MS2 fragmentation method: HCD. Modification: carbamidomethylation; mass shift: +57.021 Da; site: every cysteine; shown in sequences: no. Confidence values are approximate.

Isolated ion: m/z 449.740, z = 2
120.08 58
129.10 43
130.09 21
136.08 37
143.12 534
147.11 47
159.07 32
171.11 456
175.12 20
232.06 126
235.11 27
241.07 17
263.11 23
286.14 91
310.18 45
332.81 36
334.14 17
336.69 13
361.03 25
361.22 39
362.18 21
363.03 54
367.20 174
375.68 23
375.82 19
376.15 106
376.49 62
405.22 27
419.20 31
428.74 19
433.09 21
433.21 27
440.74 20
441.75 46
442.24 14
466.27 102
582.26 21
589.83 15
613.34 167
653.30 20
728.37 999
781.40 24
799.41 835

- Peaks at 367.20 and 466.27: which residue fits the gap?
  The residue matching the gap of 99.07 is valine (V), residue mass 99.07.

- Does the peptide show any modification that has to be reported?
  No modification to report.

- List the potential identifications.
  {"VADFVGYK": 0.99}

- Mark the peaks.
  147.11 -> y_1, 310.18 -> y_2, 367.20 -> y_3, 466.27 -> y_4, 613.34 -> y_5, 728.37 -> y_6, 799.41 -> y_7, 171.11 -> b_2, 286.14 -> b_3, 433.21 -> b_4, 129.10 -> y_1-H2O, 130.09 -> y_1-NH3, 781.40 -> y_7-H2O, 143.12 -> a_2, 405.22 -> a_4, 440.74 -> precursor-H2O++, 235.11 -> int. DF-CO, 263.11 -> int. DF, 334.14 -> int. ADF, 362.18 -> int. DFV, 419.20 -> int. DFVG, 120.08 -> Imm-F, 136.08 -> Imm-Y

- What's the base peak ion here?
  At m/z 728.37: y_6, corresponding to the last 6 residues (DFVGYK), charge 1+.

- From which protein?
  Bcl-2-like protein 2 (BCL2L2, Q92843), residues 14 to 21.

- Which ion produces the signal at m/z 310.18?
  It is y_2 at m/z 310.18: the last 2 residues (YK), charge 1+.